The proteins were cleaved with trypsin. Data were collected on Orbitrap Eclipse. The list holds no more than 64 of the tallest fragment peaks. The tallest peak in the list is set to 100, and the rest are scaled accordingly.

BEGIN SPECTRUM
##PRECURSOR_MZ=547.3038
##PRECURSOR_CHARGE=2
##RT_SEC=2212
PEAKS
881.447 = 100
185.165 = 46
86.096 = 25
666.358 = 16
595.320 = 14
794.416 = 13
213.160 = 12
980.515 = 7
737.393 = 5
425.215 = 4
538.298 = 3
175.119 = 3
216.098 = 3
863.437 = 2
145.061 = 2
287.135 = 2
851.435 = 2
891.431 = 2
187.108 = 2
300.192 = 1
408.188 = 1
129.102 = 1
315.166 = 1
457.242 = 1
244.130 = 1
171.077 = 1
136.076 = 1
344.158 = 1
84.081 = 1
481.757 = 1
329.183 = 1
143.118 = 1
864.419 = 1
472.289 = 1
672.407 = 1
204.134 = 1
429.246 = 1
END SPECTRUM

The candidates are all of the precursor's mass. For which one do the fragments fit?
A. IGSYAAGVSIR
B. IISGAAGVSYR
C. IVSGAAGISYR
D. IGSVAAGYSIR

Chosen: C (IVSGAAGISYR).

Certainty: very high, 99%
Explained peaks: {"175.119": "y_1", "425.215": "y_3", "538.298": "y_4", "595.320": "y_5", "666.358": "y_6", "737.393": "y_7", "794.416": "y_8", "881.447": "y_9", "980.515": "y_10", "213.160": "b_2", "300.192": "b_3", "408.188": "y_3-NH3", "863.437": "y_9-H2O", "864.419": "y_9-NH3", "481.757": "y_10-H2O++", "185.165": "a_2", "145.061": "int. SG", "187.108": "int. VS", "216.098": "int. SGA", "244.130": "int. VSG", "287.135": "int. SGAA", "315.166": "int. VSGA", "329.183": "int. AGIS", "86.096": "immonium L/I", "136.076": "immonium Y"}